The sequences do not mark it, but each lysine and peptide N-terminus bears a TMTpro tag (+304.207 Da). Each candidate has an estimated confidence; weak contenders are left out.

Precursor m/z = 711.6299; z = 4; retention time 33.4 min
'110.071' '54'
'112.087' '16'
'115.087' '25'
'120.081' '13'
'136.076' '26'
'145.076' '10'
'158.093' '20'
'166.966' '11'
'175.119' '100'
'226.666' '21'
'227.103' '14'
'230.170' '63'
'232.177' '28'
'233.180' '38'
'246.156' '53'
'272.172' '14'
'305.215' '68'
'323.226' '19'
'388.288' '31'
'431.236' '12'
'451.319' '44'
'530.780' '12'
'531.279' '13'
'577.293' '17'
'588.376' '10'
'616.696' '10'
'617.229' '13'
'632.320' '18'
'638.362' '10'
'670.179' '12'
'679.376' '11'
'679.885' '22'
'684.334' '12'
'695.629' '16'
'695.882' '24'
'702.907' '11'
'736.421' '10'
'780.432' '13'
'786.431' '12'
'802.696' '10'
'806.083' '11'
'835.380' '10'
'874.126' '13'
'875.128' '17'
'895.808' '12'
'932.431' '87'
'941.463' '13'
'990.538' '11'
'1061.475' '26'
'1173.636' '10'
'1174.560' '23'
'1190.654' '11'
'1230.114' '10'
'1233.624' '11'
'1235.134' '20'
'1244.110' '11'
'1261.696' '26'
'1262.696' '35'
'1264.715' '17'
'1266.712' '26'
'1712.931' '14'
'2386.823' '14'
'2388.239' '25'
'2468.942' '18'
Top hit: M(ox)RAEAMNIKIEPEETTEAR
Confidence in the match: 80%
Lower-ranked matches: MRAEAM(ox)NIKIEPEETTEAR, probability 20%
Protein match: Lysine-specific demethylase 5B (KDM5B, Q9UGL1); Protein positions: 234-252; Organism: Homo sapiens
Assigned peaks (first sequence): y1 175.119, y2 246.156, y5 577.293, y7 835.380, y8 932.431, y9 1061.475, y10 1174.560, y1-NH3 158.093, b5-H2O++ 431.236, b8-CH4SO 1173.636, precursor-CH4SO++++ 695.629, R-NH3 immonium 112.087, cleaved tag 305.215, precursor-CH4SO++++ iso1 695.882

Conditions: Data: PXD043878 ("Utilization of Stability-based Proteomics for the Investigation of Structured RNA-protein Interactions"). Species: Homo sapiens. Sample details: strain: LNCaP; material: nuclear lysate. Proteins were digested with trypsin. Fragment spectra were generated by HCD and measured on Orbitrap Exploris 480.